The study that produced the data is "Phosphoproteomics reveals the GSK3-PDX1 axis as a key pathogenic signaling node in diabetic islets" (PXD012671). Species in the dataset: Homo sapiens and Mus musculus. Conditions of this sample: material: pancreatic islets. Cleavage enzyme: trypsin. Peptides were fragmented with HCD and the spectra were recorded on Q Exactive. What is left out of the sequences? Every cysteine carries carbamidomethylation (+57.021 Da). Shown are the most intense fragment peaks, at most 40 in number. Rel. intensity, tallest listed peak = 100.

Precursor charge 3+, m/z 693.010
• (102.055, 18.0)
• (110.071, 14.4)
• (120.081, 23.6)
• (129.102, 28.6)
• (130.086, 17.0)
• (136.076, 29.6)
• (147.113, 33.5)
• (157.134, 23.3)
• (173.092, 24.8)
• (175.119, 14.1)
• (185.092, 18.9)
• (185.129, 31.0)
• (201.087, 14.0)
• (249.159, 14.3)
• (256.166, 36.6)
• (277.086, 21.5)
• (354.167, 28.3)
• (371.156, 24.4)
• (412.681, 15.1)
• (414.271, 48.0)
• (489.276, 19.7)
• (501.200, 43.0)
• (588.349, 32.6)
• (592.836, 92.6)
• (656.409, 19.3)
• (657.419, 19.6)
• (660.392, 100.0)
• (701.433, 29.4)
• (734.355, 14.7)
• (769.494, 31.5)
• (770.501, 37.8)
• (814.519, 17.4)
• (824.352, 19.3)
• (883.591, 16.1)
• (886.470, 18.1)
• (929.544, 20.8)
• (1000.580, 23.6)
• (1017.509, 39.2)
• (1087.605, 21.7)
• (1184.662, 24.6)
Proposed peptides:
1. PRDPDNELYFAHGLFSAK (uncertain)
Neutral mass: 2076.008 Da
What each peak is: 102.055 [imm E], 110.071 [imm H], 120.081 [imm F], 129.102 [y1-18], 130.086 [y1-17], 136.076 [imm Y], 147.113 [y1], 412.681 [b7^2], 824.352 [b7]